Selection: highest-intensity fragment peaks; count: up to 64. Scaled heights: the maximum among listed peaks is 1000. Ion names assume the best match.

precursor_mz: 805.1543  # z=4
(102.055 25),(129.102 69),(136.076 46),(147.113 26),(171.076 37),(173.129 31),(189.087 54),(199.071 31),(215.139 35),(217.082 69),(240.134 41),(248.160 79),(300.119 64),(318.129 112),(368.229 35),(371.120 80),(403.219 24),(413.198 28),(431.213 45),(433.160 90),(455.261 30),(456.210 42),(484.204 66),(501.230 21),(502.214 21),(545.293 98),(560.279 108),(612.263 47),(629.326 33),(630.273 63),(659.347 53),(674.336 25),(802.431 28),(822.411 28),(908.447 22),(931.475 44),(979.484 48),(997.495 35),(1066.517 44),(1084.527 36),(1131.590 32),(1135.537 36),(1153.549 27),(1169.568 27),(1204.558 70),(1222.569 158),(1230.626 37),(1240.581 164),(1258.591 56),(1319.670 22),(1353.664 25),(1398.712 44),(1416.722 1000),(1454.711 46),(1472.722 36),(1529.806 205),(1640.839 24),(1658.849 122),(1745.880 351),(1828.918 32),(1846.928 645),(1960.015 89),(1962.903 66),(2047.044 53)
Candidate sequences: unassigned

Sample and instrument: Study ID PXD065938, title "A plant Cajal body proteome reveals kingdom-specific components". Sample species: Nicotiana benthamiana. The sample: material: leaf; extract: streptavidin-enriched biotinylated proteins; treatment: biotin labelling; method: Q Exactive HF, top7; pooled peak list. The enzyme used for digestion was trypsin. Note that fragments of known charge are reported as if singly charged.